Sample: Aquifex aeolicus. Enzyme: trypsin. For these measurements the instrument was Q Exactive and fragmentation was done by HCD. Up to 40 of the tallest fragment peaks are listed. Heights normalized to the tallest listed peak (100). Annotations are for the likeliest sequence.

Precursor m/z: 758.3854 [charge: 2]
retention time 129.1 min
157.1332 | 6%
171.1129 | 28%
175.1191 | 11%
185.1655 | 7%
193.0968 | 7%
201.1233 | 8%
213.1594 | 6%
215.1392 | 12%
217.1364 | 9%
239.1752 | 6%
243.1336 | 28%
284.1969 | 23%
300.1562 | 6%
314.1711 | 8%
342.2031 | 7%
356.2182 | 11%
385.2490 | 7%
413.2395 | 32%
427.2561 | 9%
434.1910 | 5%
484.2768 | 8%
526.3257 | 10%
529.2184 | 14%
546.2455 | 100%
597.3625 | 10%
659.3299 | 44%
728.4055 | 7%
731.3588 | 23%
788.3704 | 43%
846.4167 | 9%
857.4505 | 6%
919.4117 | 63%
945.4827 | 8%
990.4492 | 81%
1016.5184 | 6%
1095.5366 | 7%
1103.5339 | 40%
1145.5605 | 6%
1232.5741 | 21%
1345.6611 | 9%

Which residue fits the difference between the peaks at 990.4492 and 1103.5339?
That is a gap of 113.0847, so it matches leucine or isoleucine (L/I) (residue mass 113.0841).

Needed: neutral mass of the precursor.
First m/z − 1.00728, then × 2: 1514.756 Da.

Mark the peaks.
y(1) +R (175.1191) | y(4) +PNC[+57.0215] (546.2455) | y(5) +I (659.3299) | y(6) +E (788.3704) | y(7) +M (919.4117) | y(8) +A (990.4492) | y(9) +L (1103.5339) | y(10) +E (1232.5741) | y(11) +L (1345.6611) | b(2) +AV (171.1129) | b(3) +L (284.1969) | b(4) +E (413.2395) | b(5) +L (526.3257) | b(6) +A (597.3625) | b(7) +M (728.4055) | b(8) +E (857.4505) | y(4)-NH3 (529.2184) | VL-CO internal (185.1655) | VL internal (213.1594) | LE-CO internal (215.1392) | LE internal (243.1336) | ELA internal (314.1711) | VLE internal (342.2031) | LEL internal (356.2182) | LELA internal (427.2561)

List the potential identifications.
AVLELAMEIPNC[+57.0215]R
Confidence: 99%

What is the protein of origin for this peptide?
2-oxoglutarate:ferredoxin oxidoreductase (aq_1166, O67228), residues 85 to 97.